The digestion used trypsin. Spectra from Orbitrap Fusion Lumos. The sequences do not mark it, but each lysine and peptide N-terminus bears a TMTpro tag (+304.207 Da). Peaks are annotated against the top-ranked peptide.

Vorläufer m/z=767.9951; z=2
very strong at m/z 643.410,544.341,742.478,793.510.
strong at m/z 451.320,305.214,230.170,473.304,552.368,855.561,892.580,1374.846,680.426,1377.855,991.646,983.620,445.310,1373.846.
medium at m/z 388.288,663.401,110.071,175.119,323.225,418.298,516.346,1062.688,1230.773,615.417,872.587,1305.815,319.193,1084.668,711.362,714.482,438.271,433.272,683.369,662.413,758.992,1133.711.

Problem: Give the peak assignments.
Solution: 451.32 -> y1; 552.37 -> y2; 680.43 -> y3; 793.51 -> y4; 892.58 -> y5; 991.65 -> y6; 1062.69 -> y7; 1133.71 -> y8; 473.30 -> b2; 544.34 -> b3; 643.41 -> b4; 742.48 -> b5; 855.56 -> b6; 983.62 -> b7; 1084.67 -> b8; 662.41 -> y3-H2O; 663.40 -> y3-NH3; 445.31 -> a2; 516.35 -> a3; 615.42 -> a4; 714.48 -> a5; 758.99 -> precursor-H2O^2+; 305.21 -> tag ion

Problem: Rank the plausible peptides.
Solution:
1) PAAVVLQTK | confident

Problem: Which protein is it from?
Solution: Neutral alpha-glucosidase AB (Ganab, Q8BHN3), residues 900 to 908.

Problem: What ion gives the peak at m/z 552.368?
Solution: The peak at m/z 552.368 is y2: the last 2 residues (TK), charge 1+.